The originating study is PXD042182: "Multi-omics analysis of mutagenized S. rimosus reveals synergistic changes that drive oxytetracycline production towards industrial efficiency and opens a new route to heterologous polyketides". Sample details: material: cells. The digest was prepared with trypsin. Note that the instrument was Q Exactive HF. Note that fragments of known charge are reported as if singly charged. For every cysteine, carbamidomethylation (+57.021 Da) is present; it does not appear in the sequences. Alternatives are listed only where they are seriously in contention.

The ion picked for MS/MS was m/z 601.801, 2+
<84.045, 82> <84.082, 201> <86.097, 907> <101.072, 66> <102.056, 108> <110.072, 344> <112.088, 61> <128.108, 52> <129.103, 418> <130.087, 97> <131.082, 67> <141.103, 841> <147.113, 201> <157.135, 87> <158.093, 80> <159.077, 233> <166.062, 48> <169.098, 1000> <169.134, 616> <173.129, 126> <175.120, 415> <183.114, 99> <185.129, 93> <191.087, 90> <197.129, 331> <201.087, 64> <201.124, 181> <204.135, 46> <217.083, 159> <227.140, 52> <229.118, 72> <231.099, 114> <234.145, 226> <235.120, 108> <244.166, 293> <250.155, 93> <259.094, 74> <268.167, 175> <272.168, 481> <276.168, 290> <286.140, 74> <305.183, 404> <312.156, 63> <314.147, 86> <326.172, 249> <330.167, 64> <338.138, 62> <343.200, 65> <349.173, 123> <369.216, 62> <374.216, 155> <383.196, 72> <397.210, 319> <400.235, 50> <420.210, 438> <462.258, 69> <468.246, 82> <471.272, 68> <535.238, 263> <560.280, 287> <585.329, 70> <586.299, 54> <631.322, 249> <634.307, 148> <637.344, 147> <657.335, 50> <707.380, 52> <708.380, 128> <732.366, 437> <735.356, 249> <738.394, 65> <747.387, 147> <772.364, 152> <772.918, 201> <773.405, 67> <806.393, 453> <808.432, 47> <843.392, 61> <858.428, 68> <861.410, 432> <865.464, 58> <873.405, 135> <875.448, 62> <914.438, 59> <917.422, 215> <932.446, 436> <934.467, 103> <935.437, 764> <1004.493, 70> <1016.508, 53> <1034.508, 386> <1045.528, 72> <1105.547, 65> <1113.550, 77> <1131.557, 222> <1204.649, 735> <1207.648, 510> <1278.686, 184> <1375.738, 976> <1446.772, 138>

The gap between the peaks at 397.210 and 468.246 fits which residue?
Difference 71.036, in line with alanine (A) (residue mass 71.037).

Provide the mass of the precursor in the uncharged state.
A neutral mass of 1201.587 Da follows from (m/z − 1.00728) × 2.

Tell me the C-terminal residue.
Lysine (K)

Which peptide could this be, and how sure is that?
APVEATVDN(+0.98)ASK, 99%

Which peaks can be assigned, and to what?
169.10	b2
141.10	a2
935.44	y9
806.39	y8
420.21	y4
129.10	y1-18
305.18	y3
1034.51	y10
397.21	b4
535.24	y5
326.17	int(PVE)
735.36	y7
234.15	y2
1131.56	y11
917.42	y9-18
147.11	y1
84.08	Imm-K-17
268.17	b3
634.31	y6
102.06	Imm-E
130.09	y1-17
250.16	b3-18
468.25	b5
84.05	Imm-E-18
1113.55	y11-18
369.22	a4

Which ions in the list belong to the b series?
b2, b3, b4 and b5.

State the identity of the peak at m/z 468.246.
The ion b5 gives the peak at m/z 468.246; it corresponds to the first 5 residues (APVEA), charge 1+.